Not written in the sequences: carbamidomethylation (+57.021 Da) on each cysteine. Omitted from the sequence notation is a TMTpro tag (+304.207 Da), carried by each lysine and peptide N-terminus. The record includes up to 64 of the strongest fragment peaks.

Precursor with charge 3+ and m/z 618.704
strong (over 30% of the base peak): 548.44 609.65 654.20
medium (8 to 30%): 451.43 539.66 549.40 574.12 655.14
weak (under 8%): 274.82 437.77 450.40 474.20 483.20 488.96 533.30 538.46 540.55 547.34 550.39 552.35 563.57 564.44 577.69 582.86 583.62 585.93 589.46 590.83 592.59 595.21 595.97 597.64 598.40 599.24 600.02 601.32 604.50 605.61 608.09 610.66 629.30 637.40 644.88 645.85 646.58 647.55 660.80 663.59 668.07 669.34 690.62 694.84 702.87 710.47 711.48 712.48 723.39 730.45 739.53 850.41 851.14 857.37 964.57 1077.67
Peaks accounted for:
  654.20 b10++
  548.44 y2+
  609.65 b9-H2O++
  451.43 y1+
  549.40 y2+ M+1
  539.66 b7++
  574.12 b8-H2O++
  582.86 b8++
  711.48 y11++
  604.50 y9++
  690.62 y4+
  1077.67 b7+
  964.57 b6+
Peptide matches: {"QTLSTELSAAPK": "almost certain"}
Mods: only the fixed ones | Bonds covered: 7 of 11 | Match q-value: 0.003 | Taxon: Homo sapiens | Stretches of unproven order: T2-L3, S4-E6

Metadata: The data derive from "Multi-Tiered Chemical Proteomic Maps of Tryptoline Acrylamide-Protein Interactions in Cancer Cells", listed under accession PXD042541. Sampled organism(s): Homo sapiens. Sample conditions: strain: Ramos; material: cells. Proteins were cut into peptides with trypsin. Fragmented by CID. The fragment scans are low resolution (about ±0.5 m/z).